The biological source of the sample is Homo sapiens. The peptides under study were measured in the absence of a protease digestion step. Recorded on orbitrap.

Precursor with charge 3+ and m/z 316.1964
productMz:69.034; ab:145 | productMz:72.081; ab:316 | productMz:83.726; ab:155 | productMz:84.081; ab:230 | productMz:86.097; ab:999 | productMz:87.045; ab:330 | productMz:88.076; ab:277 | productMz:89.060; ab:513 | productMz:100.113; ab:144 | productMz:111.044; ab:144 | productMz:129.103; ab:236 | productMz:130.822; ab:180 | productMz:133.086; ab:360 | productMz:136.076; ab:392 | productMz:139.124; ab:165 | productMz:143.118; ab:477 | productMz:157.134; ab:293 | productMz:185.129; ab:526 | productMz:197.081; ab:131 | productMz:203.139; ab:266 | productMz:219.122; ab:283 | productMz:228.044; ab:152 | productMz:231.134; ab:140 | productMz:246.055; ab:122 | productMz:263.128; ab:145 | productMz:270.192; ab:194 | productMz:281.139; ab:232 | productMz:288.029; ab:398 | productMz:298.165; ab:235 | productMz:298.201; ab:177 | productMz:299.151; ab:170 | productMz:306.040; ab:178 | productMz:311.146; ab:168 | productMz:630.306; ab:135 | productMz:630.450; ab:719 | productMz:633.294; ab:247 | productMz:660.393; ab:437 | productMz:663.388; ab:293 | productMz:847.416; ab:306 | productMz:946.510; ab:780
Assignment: AVLSKMLGK
Chance of being right: 60%
Neutral mass: 945.567 Da
Peak assignments:
72.08 immonium V
84.08 immonium K-NH3
86.10 immonium L/I
129.10 y1-H2O
143.12 a2
663.39 y6